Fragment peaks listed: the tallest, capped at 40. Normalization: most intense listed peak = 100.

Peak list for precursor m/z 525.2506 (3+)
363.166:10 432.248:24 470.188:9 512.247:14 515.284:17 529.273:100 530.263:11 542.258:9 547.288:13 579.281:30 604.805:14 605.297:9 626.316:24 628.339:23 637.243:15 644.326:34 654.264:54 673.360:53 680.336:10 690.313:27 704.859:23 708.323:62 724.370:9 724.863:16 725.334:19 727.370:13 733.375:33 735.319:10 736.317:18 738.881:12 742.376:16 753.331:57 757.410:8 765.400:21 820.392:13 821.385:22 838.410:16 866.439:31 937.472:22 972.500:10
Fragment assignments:
m/z 432.248: y4
m/z 579.281: y5 +M(+15.99)
m/z 708.323: y6 +E
m/z 654.264: b5
m/z 753.331: b6 +V
m/z 515.284: y5-64
m/z 644.326: y6-64
m/z 690.313: y6-18
m/z 757.410: y7-64
m/z 735.319: b6-18
m/z 725.334: a6
Rank 1: NWHTDVIEM(+15.99)N(+0.98)GIK
Est. probability: 85%
Other contenders: none
Modified residues: oxidation on M9 and deamidation on N10
Chemical formula: C68H104N18O23S
Precursor mass error: +3.6 ppm
Cleavages seen: 5 of 12
Taxon: Homo sapiens
Residues whose order the peaks leave open: N1-D5, N10-K13

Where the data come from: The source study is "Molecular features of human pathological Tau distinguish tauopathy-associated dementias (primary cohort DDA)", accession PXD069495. The sample comes from Homo sapiens. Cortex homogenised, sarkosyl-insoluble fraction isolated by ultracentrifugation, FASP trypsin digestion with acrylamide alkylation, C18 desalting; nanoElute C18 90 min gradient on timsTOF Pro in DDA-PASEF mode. Cleavage enzyme: trypsin. MS/MS acquired on timsTOF Pro.